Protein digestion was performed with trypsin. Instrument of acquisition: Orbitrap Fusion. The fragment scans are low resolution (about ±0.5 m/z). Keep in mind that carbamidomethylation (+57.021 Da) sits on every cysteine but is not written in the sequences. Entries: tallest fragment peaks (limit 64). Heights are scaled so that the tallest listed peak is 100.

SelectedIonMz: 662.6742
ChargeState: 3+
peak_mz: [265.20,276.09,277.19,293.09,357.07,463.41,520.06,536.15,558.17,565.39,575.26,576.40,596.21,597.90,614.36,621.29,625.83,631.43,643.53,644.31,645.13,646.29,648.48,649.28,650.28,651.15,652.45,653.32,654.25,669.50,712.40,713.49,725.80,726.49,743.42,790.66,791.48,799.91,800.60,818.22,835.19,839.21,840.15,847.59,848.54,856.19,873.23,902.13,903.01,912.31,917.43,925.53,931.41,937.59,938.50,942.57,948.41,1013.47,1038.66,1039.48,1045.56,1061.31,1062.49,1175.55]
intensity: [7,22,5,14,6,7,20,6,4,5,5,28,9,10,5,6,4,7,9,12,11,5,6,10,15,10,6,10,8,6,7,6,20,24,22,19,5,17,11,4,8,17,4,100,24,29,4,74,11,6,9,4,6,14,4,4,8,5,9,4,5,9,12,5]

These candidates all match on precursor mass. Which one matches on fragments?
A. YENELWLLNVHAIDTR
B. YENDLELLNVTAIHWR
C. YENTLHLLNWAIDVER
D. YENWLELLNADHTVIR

(A)
Compare the matched b and y ions: 22 for A, 4 for B, 8 for C and 15 for D.

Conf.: 99%
Marked peaks: 265.20 -> a2; 276.09 -> y2; 293.09 -> b2; 463.41 -> y8^2; 520.06 -> y9^2; 536.15 -> b4; 558.17 -> y5-17; 575.26 -> y5; 576.40 -> y10^2; 621.29 -> a5; 649.28 -> b5; 669.50 -> y11^2; 712.40 -> y6; 725.80 -> y12^2; 790.66 -> y13^2; 818.22 -> b6-17; 835.19 -> b6; 847.59 -> y14^2; 856.19 -> b14^2; 912.31 -> y15^2; 925.53 -> y8; 931.41 -> b7-17; 948.41 -> b7; 1038.66 -> y9; 1039.48 -> y9 13C; 1175.55 -> b9